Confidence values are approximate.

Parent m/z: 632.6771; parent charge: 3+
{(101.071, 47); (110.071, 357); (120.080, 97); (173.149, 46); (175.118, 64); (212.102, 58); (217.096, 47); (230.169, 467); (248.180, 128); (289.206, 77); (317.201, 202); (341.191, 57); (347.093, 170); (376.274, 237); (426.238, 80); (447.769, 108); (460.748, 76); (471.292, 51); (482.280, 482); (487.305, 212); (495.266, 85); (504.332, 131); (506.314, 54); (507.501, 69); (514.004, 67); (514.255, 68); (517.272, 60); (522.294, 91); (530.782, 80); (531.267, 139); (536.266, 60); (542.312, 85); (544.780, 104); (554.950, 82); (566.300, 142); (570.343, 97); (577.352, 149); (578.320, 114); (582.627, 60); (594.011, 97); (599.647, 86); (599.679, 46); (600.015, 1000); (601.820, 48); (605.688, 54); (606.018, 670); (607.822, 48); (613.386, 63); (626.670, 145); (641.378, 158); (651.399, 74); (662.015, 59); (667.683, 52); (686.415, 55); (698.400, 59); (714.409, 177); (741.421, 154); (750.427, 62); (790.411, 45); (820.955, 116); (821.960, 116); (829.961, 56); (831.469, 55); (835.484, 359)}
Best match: [TMT6plex]-SPAGVPRS[Phospho]PSFQK[TMT6plex] - near certain
Elemental formula: C76[13C]8H137N20[15N]2O25P | Backbone bonds with an ion: 8 of 12 | Protein match: USP6 N-terminal-like protein (usp6nl, A0A8M2BC35) | Position in protein: 774-786 | Measured neutral mass: 1895.009 Da
Fragment assignments: 101.07 Imm-Q, 120.08 Imm-F, 230.17 whole tag, 289.21 a(1), 317.20 b(1), 376.27 y(1), 447.77 b(7)^2, 482.28 b(8)-98^2, 487.31 y(2)-17, 504.33 y(2), 531.27 b(8)^2, 542.31 b(4), 600.02 p-98^3, 613.39 a(5), 626.67 p-18^3, 641.38 b(5), 651.40 y(3), 741.42 y(12)-98^2, 790.41 y(12)^2, 835.48 y(5)

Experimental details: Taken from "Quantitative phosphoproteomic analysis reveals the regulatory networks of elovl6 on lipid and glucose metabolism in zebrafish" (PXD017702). The biological source of the sample is Danio rerio. The sample: material: liver; extract: IMAC phosphopeptide enrichment; tmt mix: wild type and elovl6 knockout livers. Cleaved with trypsin. Peptides were fragmented with HCD and the spectra were recorded on Q Exactive Plus.